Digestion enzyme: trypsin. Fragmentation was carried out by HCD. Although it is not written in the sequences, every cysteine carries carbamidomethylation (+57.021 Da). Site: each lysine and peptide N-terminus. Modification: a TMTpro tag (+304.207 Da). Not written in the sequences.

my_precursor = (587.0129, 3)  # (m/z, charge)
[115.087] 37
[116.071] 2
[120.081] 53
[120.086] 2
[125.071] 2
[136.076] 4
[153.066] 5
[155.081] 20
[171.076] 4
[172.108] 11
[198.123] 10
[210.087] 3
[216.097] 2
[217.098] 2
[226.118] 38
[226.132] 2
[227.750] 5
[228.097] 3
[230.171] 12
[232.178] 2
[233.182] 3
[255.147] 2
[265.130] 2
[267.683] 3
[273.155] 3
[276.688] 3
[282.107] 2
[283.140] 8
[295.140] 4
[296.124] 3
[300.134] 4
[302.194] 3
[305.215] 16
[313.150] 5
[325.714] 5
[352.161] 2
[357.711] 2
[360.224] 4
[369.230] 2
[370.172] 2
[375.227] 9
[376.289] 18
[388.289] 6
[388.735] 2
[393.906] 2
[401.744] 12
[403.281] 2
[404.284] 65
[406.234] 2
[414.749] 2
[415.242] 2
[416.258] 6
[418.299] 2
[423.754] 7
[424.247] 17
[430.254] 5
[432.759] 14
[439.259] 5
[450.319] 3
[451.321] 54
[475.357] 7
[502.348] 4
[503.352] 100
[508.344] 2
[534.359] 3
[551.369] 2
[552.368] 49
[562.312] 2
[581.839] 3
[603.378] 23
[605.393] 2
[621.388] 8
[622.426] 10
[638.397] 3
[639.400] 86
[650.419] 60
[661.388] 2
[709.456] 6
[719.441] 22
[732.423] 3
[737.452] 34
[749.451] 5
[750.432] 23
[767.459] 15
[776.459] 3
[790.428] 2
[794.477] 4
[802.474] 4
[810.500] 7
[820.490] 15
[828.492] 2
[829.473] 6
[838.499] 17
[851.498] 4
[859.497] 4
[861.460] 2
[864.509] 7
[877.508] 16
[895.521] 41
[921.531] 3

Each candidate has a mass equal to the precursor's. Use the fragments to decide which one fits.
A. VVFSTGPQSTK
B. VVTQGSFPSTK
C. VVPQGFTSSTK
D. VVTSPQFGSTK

The answer is A, VVFSTGPQSTK.

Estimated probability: 0.99
Interpreted peaks:
- b2, 503.352
- y3, 639.400
- b1, 404.284
- b3, 650.419
- y1, 451.321
- F immonium, 120.081
- y2, 552.368
- b6, 895.521
- int PQ, 226.118
- b4, 737.452
- y4-NH3, 750.432
- b4-H2O, 719.441
- int GP, 155.081
- a1, 376.289
- y5-NH3++, 424.247
- b5, 838.499
- b6-H2O, 877.508
- tag ion, 305.215
- y4, 767.459
- b5-H2O, 820.490
- y5++, 432.759
- int PQ-CO, 198.123
- a3, 622.426
- y4-H2O++, 375.227
- y3-H2O, 621.388
- int GPQ, 283.140
- y5-H2O++, 423.754
- a5, 810.500
- a2, 475.357
- y5, 864.509
- a4, 709.456
- y4-H2O, 749.451
- int PQS, 313.150
- int PQS-H2O, 295.140
- y2++, 276.688
- y2-H2O, 534.359
- y2-H2O++, 267.683
- y6, 921.531
- int GPQS, 370.172
- int QS, 216.097